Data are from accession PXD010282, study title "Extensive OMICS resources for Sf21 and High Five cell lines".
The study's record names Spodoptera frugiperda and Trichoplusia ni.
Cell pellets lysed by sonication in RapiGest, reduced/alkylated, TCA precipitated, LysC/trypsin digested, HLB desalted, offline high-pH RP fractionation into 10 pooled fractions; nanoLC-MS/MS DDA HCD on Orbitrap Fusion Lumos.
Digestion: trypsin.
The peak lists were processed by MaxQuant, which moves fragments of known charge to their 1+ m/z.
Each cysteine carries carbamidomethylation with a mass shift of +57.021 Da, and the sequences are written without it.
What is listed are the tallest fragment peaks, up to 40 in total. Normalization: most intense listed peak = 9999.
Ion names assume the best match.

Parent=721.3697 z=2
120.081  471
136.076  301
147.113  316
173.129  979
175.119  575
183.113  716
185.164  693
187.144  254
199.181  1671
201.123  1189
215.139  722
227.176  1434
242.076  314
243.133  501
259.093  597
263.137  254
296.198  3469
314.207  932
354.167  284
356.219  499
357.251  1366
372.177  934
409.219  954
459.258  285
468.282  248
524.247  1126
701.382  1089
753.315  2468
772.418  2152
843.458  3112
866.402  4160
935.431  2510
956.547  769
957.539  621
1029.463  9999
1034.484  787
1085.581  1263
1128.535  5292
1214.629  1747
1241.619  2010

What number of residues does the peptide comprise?
The peptide is 12 residues long.

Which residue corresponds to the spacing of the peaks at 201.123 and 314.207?
That is a gap of 113.084, so it matches leucine or isoleucine (L/I) (residue mass 113.084).

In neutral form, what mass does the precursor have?
The neutral mass is 1440.725 Da, from (m/z − 1.00728) × 2.

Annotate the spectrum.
{"y1 +R": 175.12, "y3 +AY": 409.22, "y4 +D": 524.25, "y6 +ND": 753.32, "y7 +L": 866.40, "y8 +Y": 1029.46, "y9 +V": 1128.54, "y10 +I": 1241.62, "b2 +VT": 201.12, "b3 +I": 314.21, "b2-H2O": 183.11, "b3-H2O": 296.20, "a2": 173.13, "internal TI-CO": 187.14, "internal TI": 215.14, "internal VY": 263.14, "Y immonium": 136.08}

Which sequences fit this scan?
VTIVYLNDDAYR [99%]

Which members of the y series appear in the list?
y1, y3, y4, y6, y7, y8, y9 and y10.

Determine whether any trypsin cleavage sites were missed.
No site was missed.

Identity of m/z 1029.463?
The peak at m/z 1029.463 comes from y8, that is, the last 8 residues (YLNDDAYR), charge 1+.

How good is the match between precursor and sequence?
Since the calculated m/z is 721.3697, the error works out to 0.0 ppm.